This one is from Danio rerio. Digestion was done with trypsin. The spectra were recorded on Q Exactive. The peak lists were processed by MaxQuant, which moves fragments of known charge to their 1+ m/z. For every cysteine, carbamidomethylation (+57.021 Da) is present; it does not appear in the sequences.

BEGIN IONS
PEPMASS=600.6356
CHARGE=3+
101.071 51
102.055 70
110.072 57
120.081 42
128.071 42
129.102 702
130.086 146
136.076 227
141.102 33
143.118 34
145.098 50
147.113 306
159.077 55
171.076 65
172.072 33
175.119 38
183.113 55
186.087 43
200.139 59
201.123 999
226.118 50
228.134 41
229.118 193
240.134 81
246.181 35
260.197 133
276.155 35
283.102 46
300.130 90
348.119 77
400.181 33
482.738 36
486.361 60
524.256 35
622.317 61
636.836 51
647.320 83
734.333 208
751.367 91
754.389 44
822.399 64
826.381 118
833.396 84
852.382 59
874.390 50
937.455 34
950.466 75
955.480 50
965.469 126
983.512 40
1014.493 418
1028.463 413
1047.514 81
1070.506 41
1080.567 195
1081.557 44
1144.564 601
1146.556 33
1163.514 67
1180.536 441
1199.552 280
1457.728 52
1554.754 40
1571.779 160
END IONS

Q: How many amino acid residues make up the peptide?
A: It has 17 residues.

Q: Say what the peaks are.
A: 147.11 y1; 246.18 y2; 622.32 y5; 751.37 y6; 822.40 y7; 950.47 y9; 1047.51 y10; 524.26 y10^2; 1144.56 y11; 636.84 y12^2; 1457.73 y14; 1571.78 y15; 229.12 b2; 400.18 b4; 129.10 y1-H2O; 130.09 y1-NH3; 734.33 y6-NH3; 983.51 y10-CH4SO; 1080.57 y11-CH4SO; 1554.75 y15-NH3; 201.12 a2; 226.12 int(PGA); 300.13 int(NGQ); 101.07 immonium Q; 102.06 immonium E

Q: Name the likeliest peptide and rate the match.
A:
1. DLNGQKPPGAAEQM[+15.9949]TVK 0.99

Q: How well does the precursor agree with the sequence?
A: From the calculated m/z, 600.6367, an error of -1.9 ppm follows.

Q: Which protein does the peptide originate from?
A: ELAV-like protein 1a isoform X1 (elavl1a, A0AC58GEJ1), residues 180 to 196.

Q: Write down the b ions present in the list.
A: b2 and b4.

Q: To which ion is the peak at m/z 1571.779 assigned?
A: m/z 1571.779 is labelled y15, which refers to the last 15 residues (NGQKPPGAAEQMTVK), charge 1+.